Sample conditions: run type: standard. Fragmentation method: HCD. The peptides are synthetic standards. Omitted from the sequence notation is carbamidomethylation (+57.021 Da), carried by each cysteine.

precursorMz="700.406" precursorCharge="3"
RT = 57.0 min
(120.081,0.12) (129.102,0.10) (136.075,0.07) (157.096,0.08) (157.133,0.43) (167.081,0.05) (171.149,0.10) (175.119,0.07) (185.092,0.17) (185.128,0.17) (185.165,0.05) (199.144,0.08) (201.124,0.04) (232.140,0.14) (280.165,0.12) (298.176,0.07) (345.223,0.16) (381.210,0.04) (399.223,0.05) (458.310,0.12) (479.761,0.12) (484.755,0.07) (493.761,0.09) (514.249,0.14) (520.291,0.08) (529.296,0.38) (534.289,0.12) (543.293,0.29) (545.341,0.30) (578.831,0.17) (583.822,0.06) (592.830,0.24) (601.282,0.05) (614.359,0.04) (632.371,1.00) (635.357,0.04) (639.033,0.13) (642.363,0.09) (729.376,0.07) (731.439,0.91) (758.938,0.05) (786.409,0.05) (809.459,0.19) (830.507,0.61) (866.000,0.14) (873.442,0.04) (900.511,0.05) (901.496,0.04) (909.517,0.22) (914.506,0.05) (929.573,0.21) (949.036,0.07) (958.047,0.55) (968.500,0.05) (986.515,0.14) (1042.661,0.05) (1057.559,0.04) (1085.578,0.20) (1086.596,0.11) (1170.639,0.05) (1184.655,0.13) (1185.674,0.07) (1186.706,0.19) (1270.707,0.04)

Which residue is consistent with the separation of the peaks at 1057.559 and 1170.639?
The step is 113.080; leucine or isoleucine (L/I) has residue mass 113.084 and matches it.

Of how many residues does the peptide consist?
Number of residues: 21.

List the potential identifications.
1) ALPSLTDSKGSLVVVSSLLGR, 99%

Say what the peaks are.
157.096 PS-CO internal, 157.133 a2, 167.081 PS-H2O internal, 171.149 VV-CO internal, 175.119 y1, 185.092 PS internal, 185.128 b2, 199.144 VV internal, 201.124 SL internal, 232.140 y2, 280.165 LPS-H2O internal, 298.176 LPS internal, 345.223 y3, 399.223 PSLT internal, 458.310 y4, 514.249 PSLTD internal, 545.341 y5, 601.282 PSLTDS internal, 614.359 y6-H2O, 632.371 y6, 635.357 b13(2+), 639.033 y19(3+), 731.439 y7, 758.938 y15(2+), 809.459 y16(2+), 830.507 y8, 866.000 y17(2+), 900.511 y18-H2O(2+), 909.517 y18(2+), 929.573 y9, 949.036 y19-H2O(2+), 958.047 y19(2+), 1042.661 y10, 1057.559 b11, 1170.639 b12, 1186.706 y12